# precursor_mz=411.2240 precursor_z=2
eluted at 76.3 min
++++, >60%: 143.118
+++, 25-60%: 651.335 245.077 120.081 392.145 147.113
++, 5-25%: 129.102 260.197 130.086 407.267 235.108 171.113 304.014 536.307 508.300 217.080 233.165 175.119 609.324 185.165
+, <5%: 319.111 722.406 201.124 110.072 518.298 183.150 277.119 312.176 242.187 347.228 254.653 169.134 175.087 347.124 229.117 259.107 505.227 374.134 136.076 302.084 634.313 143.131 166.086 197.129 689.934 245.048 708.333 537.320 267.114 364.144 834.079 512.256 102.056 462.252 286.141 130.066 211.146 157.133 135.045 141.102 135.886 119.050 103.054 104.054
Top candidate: GLDEFIK, probability 0.99
PTMs: none; Precursor error: +0.5 ppm; Cleavages seen: 5 of 6; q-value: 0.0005; Protein: HAD superfamily hydrolase (HCBAA847_1292, A0AAI8MMN8); Protein positions: 276-282; Taxon: Helicobacter cinaedi; Neutral mass: 820.433 Da; Stretches of unproven order: G1-L2
Fragment matches:
ion	m/z
y1+	147.113
y2+	260.197
y3+	407.267
y4+	536.307
y5+	651.335
b2+	171.113
b3+	286.141
y1-H2O+	129.102
y1-NH3+	130.086
y2-H2O+	242.187
y4-H2O+	518.298
y5-NH3+	634.313
a2+	143.118
internal LD-CO	201.124
internal DE-CO	217.080
internal LD	229.117
internal DE	245.077
internal EF-H2O	259.107
internal EF	277.119
internal DEF-H2O	374.134
internal DEF	392.145
internal LDEF	505.227
imm(E)	102.056
imm(F)	120.081

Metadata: Sample organism: Helicobacter cinaedi CCUG 18818 = ATCC BAA-847. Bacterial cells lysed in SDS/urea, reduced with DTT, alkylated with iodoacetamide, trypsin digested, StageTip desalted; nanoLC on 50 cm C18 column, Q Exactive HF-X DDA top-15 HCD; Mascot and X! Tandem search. The proteins were cleaved with trypsin.